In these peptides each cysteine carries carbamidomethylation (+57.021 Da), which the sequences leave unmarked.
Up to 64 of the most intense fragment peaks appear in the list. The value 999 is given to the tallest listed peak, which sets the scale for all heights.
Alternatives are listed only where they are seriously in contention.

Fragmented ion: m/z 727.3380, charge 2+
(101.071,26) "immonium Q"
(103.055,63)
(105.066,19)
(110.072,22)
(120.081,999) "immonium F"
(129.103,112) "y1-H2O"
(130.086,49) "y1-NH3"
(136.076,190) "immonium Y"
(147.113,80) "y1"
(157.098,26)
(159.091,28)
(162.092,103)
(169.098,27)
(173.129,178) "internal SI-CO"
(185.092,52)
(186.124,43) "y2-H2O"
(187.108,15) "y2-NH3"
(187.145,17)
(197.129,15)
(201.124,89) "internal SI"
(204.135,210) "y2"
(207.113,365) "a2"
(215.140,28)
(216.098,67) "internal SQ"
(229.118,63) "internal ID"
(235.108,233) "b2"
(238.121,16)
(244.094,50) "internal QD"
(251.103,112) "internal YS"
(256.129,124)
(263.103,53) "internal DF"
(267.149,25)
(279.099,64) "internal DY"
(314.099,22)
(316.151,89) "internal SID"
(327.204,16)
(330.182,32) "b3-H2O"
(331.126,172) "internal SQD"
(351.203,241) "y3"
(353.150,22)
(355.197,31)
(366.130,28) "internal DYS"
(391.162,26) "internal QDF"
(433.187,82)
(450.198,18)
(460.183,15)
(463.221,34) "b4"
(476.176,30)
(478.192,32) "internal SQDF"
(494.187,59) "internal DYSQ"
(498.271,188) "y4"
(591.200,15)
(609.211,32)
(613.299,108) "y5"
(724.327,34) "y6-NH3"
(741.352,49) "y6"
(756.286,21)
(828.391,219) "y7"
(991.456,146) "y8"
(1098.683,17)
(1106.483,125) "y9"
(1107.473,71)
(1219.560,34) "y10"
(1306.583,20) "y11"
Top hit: FSIDYSQDFFGK
Est. probability: 0.99
PTMs: none
Calculated mass: 1452.6561 Da
Error: +3.6 ppm
Intensity explained: 83%
Bonds covered: 11 of 11
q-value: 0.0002
Stretches of unproven order: none

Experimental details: Sample conditions: organism: Treponema pedis; material: cell pellet. The protein sample was treated with trypsin for digestion. The instrument used was Q Exactive.